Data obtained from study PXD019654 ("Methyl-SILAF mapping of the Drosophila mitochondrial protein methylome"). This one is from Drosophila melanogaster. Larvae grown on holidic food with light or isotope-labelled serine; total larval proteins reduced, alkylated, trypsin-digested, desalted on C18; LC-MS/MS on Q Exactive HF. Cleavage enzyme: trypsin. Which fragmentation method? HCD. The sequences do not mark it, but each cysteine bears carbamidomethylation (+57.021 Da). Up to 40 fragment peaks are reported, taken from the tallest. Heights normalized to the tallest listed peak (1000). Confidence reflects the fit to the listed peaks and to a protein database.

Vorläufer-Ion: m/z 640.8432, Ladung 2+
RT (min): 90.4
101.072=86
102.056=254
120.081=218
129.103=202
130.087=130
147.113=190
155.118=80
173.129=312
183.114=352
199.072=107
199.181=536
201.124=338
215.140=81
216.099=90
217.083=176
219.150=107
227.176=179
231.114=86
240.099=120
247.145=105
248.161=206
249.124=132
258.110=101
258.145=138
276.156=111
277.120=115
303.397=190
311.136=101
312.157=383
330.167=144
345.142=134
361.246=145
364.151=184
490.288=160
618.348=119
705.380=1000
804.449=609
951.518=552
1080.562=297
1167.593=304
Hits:
1) LSEFVSQELTK - almost certain
Formula: C57H93N13O20 | Calculated mass: 1279.6660 Da | Explained intensity: 84% | Bond coverage: 10 of 10 | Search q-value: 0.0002 | Protein's organism: Drosophila melanogaster | Measured neutral mass: 1279.672 Da
Matched peaks: 101.072: imm(Q), 102.056: imm(E), 120.081: imm(F), 129.103: y1-18, 130.087: y1-17, 147.113: y1, 173.129: a2, 183.114: b2-18, 199.072: int(SE-18), 201.124: b2, 215.140: int(LT), 216.099: int(SQ), 217.083: int(SE), 219.150: int(FV-28), 240.099: int(QE-18), 247.145: int(FV), 248.161: y2, 249.124: int(EF-28), 258.110: int(QE), 277.120: int(EF), 312.157: b3-18, 330.167: b3, 345.142: int(SQE), 361.246: y3, 364.151: int(SEF), 490.288: y4, 618.348: y5, 705.380: y6, 804.449: y7, 951.518: y8, 1080.562: y9, 1167.593: y10